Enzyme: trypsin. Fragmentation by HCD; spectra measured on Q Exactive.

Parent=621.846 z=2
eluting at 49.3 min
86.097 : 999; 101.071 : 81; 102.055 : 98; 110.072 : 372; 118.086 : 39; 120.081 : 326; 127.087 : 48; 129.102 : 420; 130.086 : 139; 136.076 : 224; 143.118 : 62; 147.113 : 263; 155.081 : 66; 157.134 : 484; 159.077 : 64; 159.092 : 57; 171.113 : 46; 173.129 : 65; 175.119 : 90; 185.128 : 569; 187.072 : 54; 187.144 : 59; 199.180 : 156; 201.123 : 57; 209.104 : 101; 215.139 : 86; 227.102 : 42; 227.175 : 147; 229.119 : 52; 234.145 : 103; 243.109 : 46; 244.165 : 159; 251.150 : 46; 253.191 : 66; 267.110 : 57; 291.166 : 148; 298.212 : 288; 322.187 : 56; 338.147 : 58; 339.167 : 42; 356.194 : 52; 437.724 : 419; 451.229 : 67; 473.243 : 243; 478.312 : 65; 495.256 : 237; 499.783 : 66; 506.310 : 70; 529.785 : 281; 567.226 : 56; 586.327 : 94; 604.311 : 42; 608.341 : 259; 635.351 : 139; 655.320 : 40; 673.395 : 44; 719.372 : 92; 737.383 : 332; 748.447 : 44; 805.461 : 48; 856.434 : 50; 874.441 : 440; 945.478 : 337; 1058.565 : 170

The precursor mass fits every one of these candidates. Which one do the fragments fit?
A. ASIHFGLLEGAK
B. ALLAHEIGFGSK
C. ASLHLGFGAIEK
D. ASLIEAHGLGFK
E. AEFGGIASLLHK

(B)

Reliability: 0.99
Fragment ions: 86.097 L/I immonium, 102.055 E immonium, 110.072 H immonium, 120.081 F immonium, 129.102 y1-18, 130.086 y1-17, 143.118 int(IG-28), 147.113 y1, 157.134 a2, 171.113 int(IG), 185.128 b2, 199.180 int(LL-28), 209.104 int(AH), 227.175 int(LL), 234.145 y2, 267.110 int(HE), 291.166 y3, 298.212 b3, 322.187 int(LAH), 338.147 int(AHE), 437.724 y8^2+, 451.229 int(LAHE), 473.243 y9^2+, 478.312 a5, 495.256 y5, 506.310 b5, 529.785 y10^2+, 586.327 y11^2+, 608.341 y6, 635.351 b6, 719.372 y7-18, 737.383 y7, 805.461 b8, 856.434 y8-18, 874.441 y8, 945.478 y9, 1058.565 y10